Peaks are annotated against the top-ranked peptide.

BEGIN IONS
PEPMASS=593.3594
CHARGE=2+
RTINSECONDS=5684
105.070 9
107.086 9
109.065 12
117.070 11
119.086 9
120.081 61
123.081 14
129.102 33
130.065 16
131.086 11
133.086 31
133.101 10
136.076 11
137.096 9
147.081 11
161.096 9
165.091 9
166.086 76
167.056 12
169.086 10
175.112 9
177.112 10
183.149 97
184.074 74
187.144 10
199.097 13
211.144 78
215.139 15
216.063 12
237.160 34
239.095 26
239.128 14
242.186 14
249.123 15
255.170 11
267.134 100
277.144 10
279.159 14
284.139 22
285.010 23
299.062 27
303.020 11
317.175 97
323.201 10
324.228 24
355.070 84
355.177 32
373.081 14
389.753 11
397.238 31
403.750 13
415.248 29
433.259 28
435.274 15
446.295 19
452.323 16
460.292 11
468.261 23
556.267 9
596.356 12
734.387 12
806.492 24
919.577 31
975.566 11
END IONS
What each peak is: 120.08 Imm-F; 166.09 y(1); 183.15 a(2); 211.14 b(2); 249.12 y(2)-H2O; 267.13 y(2); 324.23 b(3); 355.18 internal PWA; 403.75 b(7)++; 452.32 b(4); 460.29 b(8)++; 468.26 internal PWAL; 734.39 y(6); 806.49 b(7); 919.58 b(8); 975.57 y(8)
Peptide call: PLLKPWALTF (confidence 0.99)
Modified residues: none
Chemical formula: C61H92N12O12
Mass error: +7.1 ppm
Matched intensity: 40%
Neutral mass: 1184.704 Da

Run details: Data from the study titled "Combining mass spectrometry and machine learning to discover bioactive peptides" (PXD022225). Taxon: Mus musculus. Sample preparation did not include digestion with a protease. Fragment ions were generated by HCD.